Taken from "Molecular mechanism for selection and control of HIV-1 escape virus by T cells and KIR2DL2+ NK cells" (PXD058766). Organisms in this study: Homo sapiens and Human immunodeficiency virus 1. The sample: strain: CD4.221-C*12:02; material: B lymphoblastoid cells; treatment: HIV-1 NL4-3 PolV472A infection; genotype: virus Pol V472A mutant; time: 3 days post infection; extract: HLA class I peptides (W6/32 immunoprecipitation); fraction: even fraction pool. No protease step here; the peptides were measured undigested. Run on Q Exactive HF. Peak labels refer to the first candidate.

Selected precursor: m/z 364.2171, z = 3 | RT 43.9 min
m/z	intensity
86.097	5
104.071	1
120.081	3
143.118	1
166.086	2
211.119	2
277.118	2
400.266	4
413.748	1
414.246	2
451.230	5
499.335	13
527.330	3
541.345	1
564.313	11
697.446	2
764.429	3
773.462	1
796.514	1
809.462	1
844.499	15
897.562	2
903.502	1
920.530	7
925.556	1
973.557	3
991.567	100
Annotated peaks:
ion	m/z
y1	166.086
y3	451.230
y4	564.313
y6	764.429
y7	920.530
y8	991.567
b4	414.246
b5	527.330
b7	796.514
b8	925.556
y2-H2O	277.118
y7-NH3	903.502
y8-H2O	973.557
a2	143.118
a5	499.335
a8	897.562
immonium L/I	86.097
immonium F	120.081
ID: VARSILREF
Certainty: confident
Modified residues: none; Formula: C49H83N15O13; Theoretical neutral mass: 1089.6295 Da; Precursor error: -0.0 ppm; From protein: E3 ubiquitin-protein ligase CBL-B (CBLB, Q13191); Location: 962-970; Order not fixed by the main ion series: none